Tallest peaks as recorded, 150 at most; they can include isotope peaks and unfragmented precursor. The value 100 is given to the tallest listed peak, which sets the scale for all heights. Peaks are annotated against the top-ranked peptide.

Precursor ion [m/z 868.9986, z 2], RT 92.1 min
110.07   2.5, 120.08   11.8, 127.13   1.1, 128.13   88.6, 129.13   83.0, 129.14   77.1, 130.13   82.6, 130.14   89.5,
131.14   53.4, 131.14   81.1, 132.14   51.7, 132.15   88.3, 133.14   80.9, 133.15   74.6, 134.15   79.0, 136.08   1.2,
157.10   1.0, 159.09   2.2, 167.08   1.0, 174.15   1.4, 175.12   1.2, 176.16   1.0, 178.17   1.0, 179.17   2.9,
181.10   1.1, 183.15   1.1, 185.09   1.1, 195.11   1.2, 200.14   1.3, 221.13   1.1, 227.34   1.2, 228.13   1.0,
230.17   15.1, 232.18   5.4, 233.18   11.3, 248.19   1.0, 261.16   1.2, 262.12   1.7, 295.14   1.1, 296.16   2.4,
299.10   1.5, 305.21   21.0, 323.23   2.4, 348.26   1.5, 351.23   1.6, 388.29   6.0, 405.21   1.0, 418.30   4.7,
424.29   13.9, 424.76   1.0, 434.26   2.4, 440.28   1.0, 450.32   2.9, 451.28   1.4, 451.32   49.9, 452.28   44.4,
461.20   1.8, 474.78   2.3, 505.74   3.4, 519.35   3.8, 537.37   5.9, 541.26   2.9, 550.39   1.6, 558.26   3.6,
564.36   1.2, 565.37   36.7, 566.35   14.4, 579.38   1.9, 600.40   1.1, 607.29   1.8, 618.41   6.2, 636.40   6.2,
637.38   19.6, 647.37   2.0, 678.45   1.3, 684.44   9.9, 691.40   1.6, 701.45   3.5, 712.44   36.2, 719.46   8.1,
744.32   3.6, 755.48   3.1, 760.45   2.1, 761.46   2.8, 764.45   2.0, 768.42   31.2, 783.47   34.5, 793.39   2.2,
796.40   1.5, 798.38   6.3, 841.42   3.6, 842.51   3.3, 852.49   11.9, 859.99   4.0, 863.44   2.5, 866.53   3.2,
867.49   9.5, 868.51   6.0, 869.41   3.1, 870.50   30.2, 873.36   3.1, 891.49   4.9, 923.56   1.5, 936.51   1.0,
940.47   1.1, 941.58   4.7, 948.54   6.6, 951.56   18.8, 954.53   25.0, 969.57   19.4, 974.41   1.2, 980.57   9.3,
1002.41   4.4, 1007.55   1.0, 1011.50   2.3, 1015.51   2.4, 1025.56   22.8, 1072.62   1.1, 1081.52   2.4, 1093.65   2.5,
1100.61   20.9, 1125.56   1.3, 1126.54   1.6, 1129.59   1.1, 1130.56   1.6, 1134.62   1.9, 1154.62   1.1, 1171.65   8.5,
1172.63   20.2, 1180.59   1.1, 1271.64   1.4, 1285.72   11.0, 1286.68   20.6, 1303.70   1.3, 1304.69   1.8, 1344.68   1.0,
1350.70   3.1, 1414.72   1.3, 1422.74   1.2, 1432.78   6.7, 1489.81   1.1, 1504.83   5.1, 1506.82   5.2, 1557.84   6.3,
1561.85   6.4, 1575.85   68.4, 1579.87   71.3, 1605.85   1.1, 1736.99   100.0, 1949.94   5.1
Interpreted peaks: y1 +K(+304.21) at 451.32 | y2 +D at 566.35 | y3 +A at 637.38 | y4 +M at 768.42 | y6 +SV at 954.53 | y7 +A at 1025.56 | y8 +F at 1172.63 | y9 +L at 1285.72 | b1 +(+304.21)-F at 452.28 | b2 +L at 565.37 | b3 +F at 712.44 | b4 +A at 783.47 | b6 +SV at 969.57 | b7 +M at 1100.61 | b8 +A at 1171.65 | b9 +D at 1286.68 | y6-H2O at 936.51 | y7-H2O at 1007.55 | y8-H2O at 1154.62 | b5-H2O at 852.49 | b6-H2O at 951.56 | a1 at 424.29 | a2 at 537.37 | a3 at 684.44 | a4 at 755.48 | a6 at 941.58 | a7 at 1072.62 | precursor-H2O^2 at 859.99 | precursor at 1736.99 | internal LF at 261.16 | internal FASV at 405.21 | immonium F at 120.08 | cleaved tag at 305.21 | reporter at 127.13 | reporter at 128.13 | reporter at 129.13 | reporter at 129.14 | reporter at 130.13 | reporter at 130.14 | reporter at 131.14 | reporter at 131.14 | reporter at 132.14 | reporter at 132.15 | reporter at 133.14 | reporter at 133.15 | reporter at 134.15
First choice: (+304.21)-FLFASVMADK(+304.21)
P(correct): 0.99
PTMs: a TMTpro tag on the N-terminus and a TMTpro tag on K10
Mass error: -0.1 ppm
Intensity explained: 77%
Bond coverage: 8 of 9
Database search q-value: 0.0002
Taxon: Rattus norvegicus
Neutral mass: 1735.983 Da
Stretches of unproven order: S5-V6

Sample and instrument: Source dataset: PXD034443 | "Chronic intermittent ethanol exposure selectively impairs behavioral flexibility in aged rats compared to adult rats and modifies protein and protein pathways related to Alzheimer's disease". Source species: Rattus norvegicus. Sample details: material: hippocampus; time: aged (70 weeks old at start); tmt mix: ethanol gavage and water gavage rats; fraction: 1. Digestion was done with trypsin. MS instrument: Q Exactive HF.